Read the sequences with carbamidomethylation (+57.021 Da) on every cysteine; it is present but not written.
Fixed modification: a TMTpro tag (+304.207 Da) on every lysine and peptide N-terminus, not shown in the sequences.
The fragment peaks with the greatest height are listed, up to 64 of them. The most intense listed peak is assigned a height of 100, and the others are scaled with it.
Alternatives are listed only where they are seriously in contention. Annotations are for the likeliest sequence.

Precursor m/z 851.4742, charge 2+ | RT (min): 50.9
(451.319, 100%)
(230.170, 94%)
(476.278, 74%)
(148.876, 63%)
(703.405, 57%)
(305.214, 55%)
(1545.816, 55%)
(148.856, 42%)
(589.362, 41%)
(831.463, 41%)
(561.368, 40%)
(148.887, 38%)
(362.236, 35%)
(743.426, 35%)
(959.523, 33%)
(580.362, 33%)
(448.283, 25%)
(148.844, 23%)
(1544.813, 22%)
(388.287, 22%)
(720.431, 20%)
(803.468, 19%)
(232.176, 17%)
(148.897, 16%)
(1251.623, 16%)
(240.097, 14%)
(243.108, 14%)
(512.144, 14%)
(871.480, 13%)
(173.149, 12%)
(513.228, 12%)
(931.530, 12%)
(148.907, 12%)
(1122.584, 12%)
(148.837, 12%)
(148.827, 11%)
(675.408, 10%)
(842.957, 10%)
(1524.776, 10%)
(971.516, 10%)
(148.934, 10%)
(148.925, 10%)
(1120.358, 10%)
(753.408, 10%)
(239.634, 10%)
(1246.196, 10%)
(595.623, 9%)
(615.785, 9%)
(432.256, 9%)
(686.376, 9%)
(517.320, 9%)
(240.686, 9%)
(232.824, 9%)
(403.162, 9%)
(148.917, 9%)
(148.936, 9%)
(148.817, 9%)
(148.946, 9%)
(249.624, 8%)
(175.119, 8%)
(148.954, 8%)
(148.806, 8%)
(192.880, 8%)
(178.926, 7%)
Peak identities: y1 451.319; y2 580.362; y3 743.426; y4 871.480; b1 362.236; b2 476.278; b3 589.362; b4 703.405; b5 831.463; b6 959.523; b7 1122.584; b8 1251.623; b4-NH3 686.376; a2 448.283; a3 561.368; a4 675.408; a5 803.468; a6 931.530; parent-NH3²⁺ 842.957; internal-NQ 243.108; intact tag 305.214
Likeliest peptide: GNLNQQYEK
Confidence: 99%
Elemental formula: C62[13C]14H122N16[15N]4O23; Monoisotopic mass: 1700.9343 Da; Error: -0.3 ppm; Intensity explained: 49%; Cleavages seen: 8 of 8; Protein match: Dystonin (Dst, Q91ZU6); Order not shown by the fragments: none

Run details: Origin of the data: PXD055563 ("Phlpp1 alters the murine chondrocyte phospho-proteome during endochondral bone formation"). The analysed material came from Mus musculus. Sample details: material: chondrocytes; extract: total protein (unenriched); fraction: 04. Proteolysis: trypsin. Instrument for these spectra: Orbitrap Fusion Lumos.